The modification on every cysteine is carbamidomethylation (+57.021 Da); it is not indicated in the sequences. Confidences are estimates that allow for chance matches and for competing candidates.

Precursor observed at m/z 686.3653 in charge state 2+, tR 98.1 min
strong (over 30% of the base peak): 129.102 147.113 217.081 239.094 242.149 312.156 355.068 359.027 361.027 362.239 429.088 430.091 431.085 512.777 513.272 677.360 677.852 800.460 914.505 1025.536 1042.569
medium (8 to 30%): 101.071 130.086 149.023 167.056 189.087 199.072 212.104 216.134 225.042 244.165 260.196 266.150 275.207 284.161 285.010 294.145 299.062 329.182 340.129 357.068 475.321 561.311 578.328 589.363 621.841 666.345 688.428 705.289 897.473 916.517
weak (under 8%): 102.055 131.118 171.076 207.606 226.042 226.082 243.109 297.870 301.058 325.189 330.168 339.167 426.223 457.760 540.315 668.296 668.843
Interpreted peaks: 147.113 = y1 +K, 275.207 = y2 +K, 362.239 = y3 +S, 475.321 = y4 +L, 589.363 = y5 +N, 800.460 = y7 +NP, 914.505 = y8 +N, 457.760 = y8^2, 1042.569 = y9 +Q, 578.328 = y10^2 +L, 621.841 = y11^2 +S, 217.081 = b2 +ES, 330.168 = b3 +L, 129.102 = y1-18, 130.086 = y1-17, 897.473 = y8-17, 1025.536 = y9-17, 512.777 = y9-18^2, 513.272 = y9-17^2, 199.072 = b2-18, 312.156 = b3-18, 668.296 = b6-18, 102.055 = a1, 189.087 = a2, 677.360 = prec-18^2, 677.852 = prec-17^2, 212.104 = internal-NP, 216.134 = internal-SK, 242.149 = internal-LQ, 243.109 = internal-QN, 325.189 = internal-PNL, 329.182 = internal-SLQ, 540.315 = internal-PNLSK, 101.071 = immonium Q
Call: ESLQNNPNLSKK
Assignment confidence: 99%
Modifications: none; Elemental formula: C57H98N18O21; Species: Helicobacter pylori

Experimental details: Recorded for this sample: organism: Helicobacter pylori. The proteins had been digested by trypsin.